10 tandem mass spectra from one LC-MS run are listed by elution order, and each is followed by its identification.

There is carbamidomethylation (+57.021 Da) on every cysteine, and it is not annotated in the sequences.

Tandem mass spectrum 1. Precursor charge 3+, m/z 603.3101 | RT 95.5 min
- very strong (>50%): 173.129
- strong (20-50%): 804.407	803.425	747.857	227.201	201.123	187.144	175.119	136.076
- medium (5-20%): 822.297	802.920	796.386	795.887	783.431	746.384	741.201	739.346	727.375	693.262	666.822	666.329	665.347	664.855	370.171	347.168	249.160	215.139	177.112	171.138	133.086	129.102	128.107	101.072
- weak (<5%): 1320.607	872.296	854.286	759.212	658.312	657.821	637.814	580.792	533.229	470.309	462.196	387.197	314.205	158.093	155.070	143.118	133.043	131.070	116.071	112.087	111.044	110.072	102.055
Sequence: TVIYGNNYRPSGVPDR (very high)
Error: +4.0 ppm; Measured neutral mass: 1806.908 Da
Assigned peaks: 112.09 is imm(R-NH3) | 136.08 is imm(Y) | 158.09 is y1-NH3 | 173.13 is a2 | 175.12 is y1 | 201.12 is b2 | 314.21 is b3 | 370.17 is y3-NH3 | 387.20 is y3 | 580.79 is y10²⁺ | 637.81 is y11²⁺ | 657.82 is y12-NH3²⁺ | 666.33 is y12²⁺ | 727.38 is y7 | 739.35 is y13-NH3²⁺ | 747.86 is y13²⁺ | 795.89 is y14-NH3²⁺ | 796.39 is y14-NH3²⁺ 13C | 804.41 is y14²⁺

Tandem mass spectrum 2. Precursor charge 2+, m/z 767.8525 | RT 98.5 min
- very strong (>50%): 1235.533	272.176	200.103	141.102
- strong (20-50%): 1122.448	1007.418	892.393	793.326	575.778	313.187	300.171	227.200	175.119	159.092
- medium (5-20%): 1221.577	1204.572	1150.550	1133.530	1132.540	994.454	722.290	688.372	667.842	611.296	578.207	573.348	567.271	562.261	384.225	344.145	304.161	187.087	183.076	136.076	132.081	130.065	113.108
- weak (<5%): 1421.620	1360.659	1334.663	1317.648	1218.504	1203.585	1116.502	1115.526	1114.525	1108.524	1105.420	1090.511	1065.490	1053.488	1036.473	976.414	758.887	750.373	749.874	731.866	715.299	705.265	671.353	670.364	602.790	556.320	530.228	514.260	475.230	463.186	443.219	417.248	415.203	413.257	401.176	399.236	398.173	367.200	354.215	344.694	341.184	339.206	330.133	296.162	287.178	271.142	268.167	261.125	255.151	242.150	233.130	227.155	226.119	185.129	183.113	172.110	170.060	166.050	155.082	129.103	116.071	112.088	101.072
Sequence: IWLDDVACSGNER (very high)
Error: +1.5 ppm; Measured neutral mass: 1533.690 Da
Assigned peaks: 112.09 is imm(R-NH3) | 159.09 is imm(W) | 175.12 is y1 | 272.18 is a2 | 300.17 is b2 | 304.16 is y2 | 330.13 is internal DDV | 344.15 is internal LDD | 401.18 is y3-NH3 | 413.26 is b3 | 475.23 is y4 | 530.23 is internal WLDD | 562.26 is y5 | 705.27 is y6-NH3 | 722.29 is y6 | 793.33 is y7 | 892.39 is y8 | 1007.42 is y9 | 1105.42 is y10-NH3 | 1122.45 is y10 | 1218.50 is y11-NH3 | 1235.53 is y11 | 1421.62 is y12
Further peaks fit a co-eluting peptide: AQLAPYSDDLRER (2+, m/z 767.39): 200.10 is b2 | 313.19 is b3 | 384.23 is b4 | 573.35 is y4 | 688.37 is y5 | 1150.55 is y9 | 1334.66 is y11

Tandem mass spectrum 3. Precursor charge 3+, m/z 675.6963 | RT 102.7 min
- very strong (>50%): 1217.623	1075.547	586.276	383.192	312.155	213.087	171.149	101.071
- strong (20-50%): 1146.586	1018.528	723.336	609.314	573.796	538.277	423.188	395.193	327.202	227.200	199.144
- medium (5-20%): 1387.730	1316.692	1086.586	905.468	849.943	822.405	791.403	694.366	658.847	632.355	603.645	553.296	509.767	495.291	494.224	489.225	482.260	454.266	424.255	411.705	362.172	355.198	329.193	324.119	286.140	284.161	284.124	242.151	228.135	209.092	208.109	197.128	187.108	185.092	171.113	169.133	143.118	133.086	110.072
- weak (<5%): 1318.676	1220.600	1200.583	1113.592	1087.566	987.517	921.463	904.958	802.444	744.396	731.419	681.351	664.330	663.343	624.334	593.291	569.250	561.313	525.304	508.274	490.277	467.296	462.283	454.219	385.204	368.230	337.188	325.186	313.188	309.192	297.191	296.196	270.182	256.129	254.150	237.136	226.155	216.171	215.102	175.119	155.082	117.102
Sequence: VVQPDVAVAAGPVVHPCPGR (very high)
Error: +2.2 ppm; Measured neutral mass: 2024.067 Da
Assigned peaks: 101.07 is imm(Q) | 110.07 is imm(H) | 143.12 is internal VA-CO | 155.08 is internal GP | 169.13 is internal PV-CO | 171.11 is internal VA | 171.15 is a2 | 175.12 is y1 | 185.09 is internal PD-CO | 187.11 is internal DV-CO | 197.13 is internal PV | 199.14 is b2 | 213.09 is internal PD | 215.10 is internal DV | 228.14 is internal VQ | 237.14 is internal VH | 242.15 is internal AVA | 254.15 is internal GPV | 270.18 is internal VAV | 286.14 is internal DVA | 296.20 is internal PVV | 309.19 is b3-H2O | 312.16 is internal PDV | 313.19 is internal AVAA | 325.19 is internal VQP | 327.20 is b3 | 329.19 is y3 | 362.17 is y6²⁺ | 383.19 is internal PDVA | 411.71 is y7²⁺ | 424.26 is b4 | 482.26 is internal PDVAV | 489.23 is y4 | 509.77 is y9²⁺ | 538.28 is y10²⁺ | 553.30 is internal PDVAVA | 569.25 is y5-NH3 | 573.80 is y11²⁺ | 586.28 is y5 | 609.31 is y12²⁺ | 658.85 is y13²⁺ | 694.37 is y14²⁺ | 723.34 is y6 | 822.41 is y7 | 849.94 is y17²⁺ | 904.96 is y18-H2O²⁺ | 905.47 is y18-H2O²⁺ 13C | 1018.53 is y9 | 1075.55 is y10 | 1086.59 is b12-H2O | 1146.59 is y11 | 1217.62 is y12 | 1316.69 is y13 | 1387.73 is y14

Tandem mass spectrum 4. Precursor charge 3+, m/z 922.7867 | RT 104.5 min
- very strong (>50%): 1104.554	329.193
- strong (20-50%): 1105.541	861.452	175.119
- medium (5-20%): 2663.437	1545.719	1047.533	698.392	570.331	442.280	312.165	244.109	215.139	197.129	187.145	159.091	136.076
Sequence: ITISCTGSSSNIGGNNVGWYQQLPGR (high)
Error: +6.9 ppm; Measured neutral mass: 2765.338 Da
Assigned peaks: 136.08 is imm(Y) | 159.09 is imm(W) | 175.12 is y1 | 187.15 is a2 | 197.13 is b2-H2O | 215.14 is b2 | 244.11 is internal GW | 312.17 is y3-NH3 | 329.19 is y3 | 442.28 is y4 | 570.33 is y5 | 698.39 is y6 | 861.45 is y7 | 1047.53 is y8 | 1104.55 is y9 | 1545.72 is b16-H2O

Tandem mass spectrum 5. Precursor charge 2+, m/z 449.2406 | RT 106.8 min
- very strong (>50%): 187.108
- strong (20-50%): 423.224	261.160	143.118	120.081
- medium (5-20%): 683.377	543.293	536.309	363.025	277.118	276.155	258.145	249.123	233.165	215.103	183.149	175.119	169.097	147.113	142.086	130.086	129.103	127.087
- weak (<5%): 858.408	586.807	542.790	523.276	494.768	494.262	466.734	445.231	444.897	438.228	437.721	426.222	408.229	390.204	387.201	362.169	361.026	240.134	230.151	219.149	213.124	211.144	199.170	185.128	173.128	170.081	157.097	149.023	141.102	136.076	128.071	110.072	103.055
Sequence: DVFLFEK (high)
Error: +2.5 ppm; Measured neutral mass: 896.467 Da
Assigned peaks: 120.08 is imm(F) | 129.10 is y1-H2O | 130.09 is y1-NH3 | 147.11 is y1 | 187.11 is a2 | 215.10 is b2 | 233.17 is internal FL-CO | 249.12 is internal FE-CO | 258.15 is y2-H2O | 261.16 is internal FL | 276.16 is y2 | 277.12 is internal FE | 362.17 is b3 | 390.20 is internal LFE | 408.23 is internal FLF | 423.22 is y3 | 536.31 is y4 | 683.38 is y5

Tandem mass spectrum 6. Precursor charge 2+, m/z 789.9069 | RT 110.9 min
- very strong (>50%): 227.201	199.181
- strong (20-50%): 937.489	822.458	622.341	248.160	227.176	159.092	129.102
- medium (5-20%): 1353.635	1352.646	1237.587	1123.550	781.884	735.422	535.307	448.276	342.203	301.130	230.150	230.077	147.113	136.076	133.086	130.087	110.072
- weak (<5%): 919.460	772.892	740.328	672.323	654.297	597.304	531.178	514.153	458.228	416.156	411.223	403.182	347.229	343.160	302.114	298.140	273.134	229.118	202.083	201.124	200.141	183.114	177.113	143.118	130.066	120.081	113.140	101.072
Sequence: LLDNWDSLSSTVTK (very high)
Error: +3.5 ppm; Measured neutral mass: 1577.799 Da
Assigned peaks: 129.10 is y1-H2O | 130.09 is y1-NH3 | 147.11 is y1 | 159.09 is imm(W) | 183.11 is internal SL-H2O | 199.18 is a2 | 201.12 is internal SL | 202.08 is internal DN-CO | 227.18 is b2 | 229.12 is internal LD | 230.08 is internal DN | 230.15 is y2-H2O | 248.16 is y2 | 273.13 is internal NW-CO | 301.13 is internal NW | 302.11 is internal WD | 342.20 is b3 | 343.16 is internal LDN | 347.23 is y3 | 403.18 is internal DSLS | 416.16 is internal DNW | 448.28 is y4 | 535.31 is y5 | 622.34 is y6 | 735.42 is y7 | 740.33 is b6-NH3 | 822.46 is y8 | 937.49 is y9 | 1123.55 is y10 | 1352.65 is y12

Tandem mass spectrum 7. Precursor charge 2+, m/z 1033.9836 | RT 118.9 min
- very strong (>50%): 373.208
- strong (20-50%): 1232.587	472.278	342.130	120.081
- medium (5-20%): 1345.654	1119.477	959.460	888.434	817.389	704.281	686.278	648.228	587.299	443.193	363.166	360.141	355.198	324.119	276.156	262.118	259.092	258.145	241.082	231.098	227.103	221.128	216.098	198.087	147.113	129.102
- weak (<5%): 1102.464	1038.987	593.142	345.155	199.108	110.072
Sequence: EETFNTLLCAAETDVPEK (very high)
Error: +0.6 ppm; Measured neutral mass: 2065.953 Da
Assigned peaks: 120.08 is imm(F) | 129.10 is y1-H2O | 147.11 is y1 | 198.09 is internal NT-H2O | 199.11 is internal PE-CO | 216.10 is internal NT | 227.10 is internal PE | 231.10 is a2 | 241.08 is b2-H2O | 258.15 is y2-H2O | 259.09 is b2 | 262.12 is internal FN | 276.16 is y2 | 342.13 is b3-H2O | 345.16 is internal TFN-H2O | 355.20 is y3-H2O | 360.14 is b3 | 363.17 is internal TFN | 373.21 is y3 | 472.28 is y4 | 587.30 is y5 | 704.28 is b6-H2O | 817.39 is y7 | 888.43 is y8 | 959.46 is y9 | 1102.46 is y10-NH3 | 1119.48 is y10 | 1232.59 is y11 | 1345.65 is y12

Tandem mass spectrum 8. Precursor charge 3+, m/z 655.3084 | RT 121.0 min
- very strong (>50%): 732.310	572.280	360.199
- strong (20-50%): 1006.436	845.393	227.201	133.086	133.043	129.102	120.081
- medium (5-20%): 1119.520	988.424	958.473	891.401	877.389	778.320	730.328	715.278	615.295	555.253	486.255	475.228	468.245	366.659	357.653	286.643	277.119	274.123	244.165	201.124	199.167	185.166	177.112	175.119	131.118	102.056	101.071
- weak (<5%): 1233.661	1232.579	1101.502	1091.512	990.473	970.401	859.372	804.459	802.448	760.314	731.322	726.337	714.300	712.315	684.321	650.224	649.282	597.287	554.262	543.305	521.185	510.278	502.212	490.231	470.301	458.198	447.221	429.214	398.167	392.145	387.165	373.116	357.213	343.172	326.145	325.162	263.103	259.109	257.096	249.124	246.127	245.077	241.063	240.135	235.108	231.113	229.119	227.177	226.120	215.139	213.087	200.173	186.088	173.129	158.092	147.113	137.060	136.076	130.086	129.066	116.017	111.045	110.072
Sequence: DLKEEDFELLCPDGQR (very high)
Error: +2.1 ppm; Measured neutral mass: 1962.903 Da
Assigned peaks: 101.07 is imm(Q) | 102.06 is imm(E) | 120.08 is imm(F) | 133.04 is imm(C(cam)) | 158.09 is y1-NH3 | 175.12 is y1 | 186.09 is internal GQ | 201.12 is a2 | 213.09 is internal PD | 227.18 is internal LL | 229.12 is b2 | 235.11 is internal DF-CO | 245.08 is internal ED | 246.13 is internal LC-CO | 249.12 is internal FE-CO | 259.11 is internal FE-H2O | 263.10 is internal DF | 274.12 is internal LC | 277.12 is internal FE | 286.64 is y5²⁺ | 343.17 is y3-NH3 | 357.21 is b3 | 357.65 is y6-H2O²⁺ | 360.20 is y3 | 366.66 is y6²⁺ | 373.12 is internal CPD | 392.15 is internal EDF | 398.17 is internal PDGQ | 458.20 is y4-NH3 | 468.25 is b4-H2O | 475.23 is y4 | 486.26 is b4 | 502.21 is internal KEED | 521.19 is internal EEDF | 554.26 is y5-H2O | 555.25 is y5-NH3 | 572.28 is y5 | 597.29 is b5-H2O | 615.30 is b5 | 712.32 is b6-H2O | 714.30 is y6-H2O | 715.28 is y6-NH3 | 730.33 is b6 | 731.32 is y12-NH3²⁺ | 732.31 is y6 | 845.39 is y7 | 877.39 is b7 | 958.47 is y8 | 988.42 is b8-H2O | 1006.44 is b8 | 1101.50 is b9-H2O | 1119.52 is b9

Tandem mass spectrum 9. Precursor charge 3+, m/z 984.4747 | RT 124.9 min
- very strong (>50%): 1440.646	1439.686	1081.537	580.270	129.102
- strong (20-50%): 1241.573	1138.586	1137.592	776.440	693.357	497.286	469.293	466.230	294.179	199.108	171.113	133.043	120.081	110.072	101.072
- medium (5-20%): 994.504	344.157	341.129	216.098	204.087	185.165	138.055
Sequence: VLFHPTVSQQQSCPTCSTSLLNGDFK (high)
Error: +2.4 ppm; Measured neutral mass: 2950.402 Da
Assigned peaks: 101.07 is imm(Q) | 110.07 is imm(H) | 120.08 is imm(F) | 129.10 is y1-H2O | 133.04 is imm(C(cam)) | 171.11 is internal PT-CO | 185.17 is a2 | 199.11 is internal PT | 216.10 is internal SQ | 294.18 is y2 | 344.16 is internal SQQ | 466.23 is y4 | 469.29 is a4 | 497.29 is b4 | 580.27 is y5 | 693.36 is y6 | 776.44 is b7-H2O | 994.50 is y9 | 1081.54 is y10 | 1137.59 is b10 | 1138.59 is b10 13C | 1241.57 is y11 | 1439.69 is y13

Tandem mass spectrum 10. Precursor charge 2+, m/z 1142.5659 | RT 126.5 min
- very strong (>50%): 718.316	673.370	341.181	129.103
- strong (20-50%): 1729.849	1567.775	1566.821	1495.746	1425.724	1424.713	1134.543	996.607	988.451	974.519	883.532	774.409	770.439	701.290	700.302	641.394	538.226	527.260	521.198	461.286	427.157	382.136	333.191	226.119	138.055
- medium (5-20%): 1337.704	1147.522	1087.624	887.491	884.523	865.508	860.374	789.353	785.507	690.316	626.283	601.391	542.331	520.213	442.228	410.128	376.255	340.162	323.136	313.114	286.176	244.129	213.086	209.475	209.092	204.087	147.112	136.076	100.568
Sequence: [Gln->pyro-Glu]-QSNNKYAASSYLSLTPDKWK (very high)
Error: +0.0 ppm; Measured neutral mass: 2283.117 Da
Assigned peaks: 129.10 is y1-H2O | 136.08 is imm(Y) | 147.11 is y1 | 213.09 is internal PD | 244.13 is internal DK | 313.11 is b3 | 333.19 is y2 | 341.18 is internal PDK | 410.13 is b4-NH3 | 427.16 is b4 | 442.23 is internal TPDK | 461.29 is y3 | 527.26 is internal PDKW | 538.23 is b5-NH3 | 673.37 is y5 | 690.32 is b13-H2O²⁺ | 700.30 is b6-H2O | 701.29 is b6-NH3 | 718.32 is b6 | 774.41 is y6 | 789.35 is b7 | 860.37 is b8 | 887.49 is y7 | 974.52 is y8 | 1087.62 is y9 | 1337.70 is y11 | 1566.82 is y14 | 1729.85 is y15

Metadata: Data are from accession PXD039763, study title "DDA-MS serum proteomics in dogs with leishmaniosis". The biological material was derived from Canis lupus familiaris. Recorded for this sample: material: serum; extract: SCX elution 100 mM NH4HCO3. Proteolysis: trypsin. For these measurements the instrument was Q Exactive.